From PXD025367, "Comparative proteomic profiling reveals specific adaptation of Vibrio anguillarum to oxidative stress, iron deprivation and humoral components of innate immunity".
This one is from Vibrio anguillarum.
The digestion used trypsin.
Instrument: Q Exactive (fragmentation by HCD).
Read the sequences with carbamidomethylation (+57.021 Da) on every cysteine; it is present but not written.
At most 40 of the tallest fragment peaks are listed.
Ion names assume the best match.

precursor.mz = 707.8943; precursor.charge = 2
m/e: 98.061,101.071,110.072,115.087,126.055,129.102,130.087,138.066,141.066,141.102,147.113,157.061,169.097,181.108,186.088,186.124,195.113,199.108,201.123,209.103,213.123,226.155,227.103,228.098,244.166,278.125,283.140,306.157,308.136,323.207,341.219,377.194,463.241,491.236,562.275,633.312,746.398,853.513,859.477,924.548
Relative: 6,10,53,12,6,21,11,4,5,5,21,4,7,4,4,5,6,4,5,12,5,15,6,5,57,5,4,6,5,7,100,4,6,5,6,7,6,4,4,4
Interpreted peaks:
m/z 147.113: y1 +K
m/z 244.166: y2 +P
m/z 341.219: y3 +P
m/z 853.513: y8
m/z 924.548: y9 +A
m/z 186.088: b3 +GGA
m/z 283.140: b4 +P
m/z 491.236: b6 +AH
m/z 562.275: b7 +A
m/z 633.312: b8 +A
m/z 746.398: b9 +L
m/z 859.477: b10 +L
m/z 129.102: y1-18
m/z 130.087: y1-17
m/z 226.155: y2-18
m/z 323.207: y3-18
m/z 463.241: a6
m/z 141.102: internal AP-28
m/z 169.097: internal AP
m/z 181.108: internal AH-28
m/z 195.113: internal PP
m/z 201.123: internal LS
m/z 209.103: internal AH
m/z 306.157: internal PAH
m/z 377.194: internal APAH
m/z 101.071: immonium Q
m/z 110.072: immonium H
Match: GGAPAHAALLSQPPK
Confidence in the match: confident
Next best: none close
Molecular formula: C63H103N19O18; Calculated mass: 1413.7728 Da; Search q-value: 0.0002; Source protein: Phosphoenolpyruvate carboxylase (ppc, A0AAW4BCB9); Protein positions: 586-600; Neutral mass: 1413.774 Da; Order not shown by the fragments: G1-A3, A5-H6, S11-Q12